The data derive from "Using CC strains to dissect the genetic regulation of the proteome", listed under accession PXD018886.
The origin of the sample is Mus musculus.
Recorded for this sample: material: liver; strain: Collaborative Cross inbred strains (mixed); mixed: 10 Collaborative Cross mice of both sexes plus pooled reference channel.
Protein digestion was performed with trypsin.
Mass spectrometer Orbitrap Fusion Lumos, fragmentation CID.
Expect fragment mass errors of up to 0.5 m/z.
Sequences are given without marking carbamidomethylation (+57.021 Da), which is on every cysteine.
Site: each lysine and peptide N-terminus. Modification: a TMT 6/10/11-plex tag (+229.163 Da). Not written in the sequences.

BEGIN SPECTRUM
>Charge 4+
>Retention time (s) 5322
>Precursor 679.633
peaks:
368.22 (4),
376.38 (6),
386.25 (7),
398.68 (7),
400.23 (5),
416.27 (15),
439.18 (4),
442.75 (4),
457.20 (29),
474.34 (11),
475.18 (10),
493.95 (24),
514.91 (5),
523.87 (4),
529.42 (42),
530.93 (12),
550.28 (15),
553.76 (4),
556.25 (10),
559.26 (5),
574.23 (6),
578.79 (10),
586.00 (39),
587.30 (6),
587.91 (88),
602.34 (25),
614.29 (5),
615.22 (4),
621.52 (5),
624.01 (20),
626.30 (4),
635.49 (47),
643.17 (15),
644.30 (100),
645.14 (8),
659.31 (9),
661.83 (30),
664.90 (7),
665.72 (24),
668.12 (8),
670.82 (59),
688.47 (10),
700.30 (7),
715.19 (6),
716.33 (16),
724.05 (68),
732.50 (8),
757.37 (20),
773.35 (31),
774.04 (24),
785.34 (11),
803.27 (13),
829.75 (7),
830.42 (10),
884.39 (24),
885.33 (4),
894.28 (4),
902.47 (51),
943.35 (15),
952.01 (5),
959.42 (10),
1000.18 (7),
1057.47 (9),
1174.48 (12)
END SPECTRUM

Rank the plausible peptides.
VDAVTVDGALVAEADLPHHSLK
Reliability: 99%

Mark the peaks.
{"724.05": "y_11(2+)", "670.82": "b_12(2+)", "635.49": "b_11(2+)", "529.42": "b_9(2+)", "586.00": "b_10(2+)", "773.35": "y_12(2+)", "661.83": "b_12-H2O(2+) or y_17-H2O(3+)", "493.95": "b_8(2+)", "624.01": "y_9(2+)", "416.27": "a_2", "530.93": "y_7(2+)", "474.34": "y_6(2+)", "830.42": "y_13(2+)", "688.47": "y_10(2+)", "1057.47": "b_9", "376.38": "y_1", "614.29": "b_4", "894.28": "y_15(2+)"}

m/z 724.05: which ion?
The ion y_11(2+) gives the peak at m/z 724.05; it corresponds to the last 11 residues (AEADLPHHSLK), charge 2+.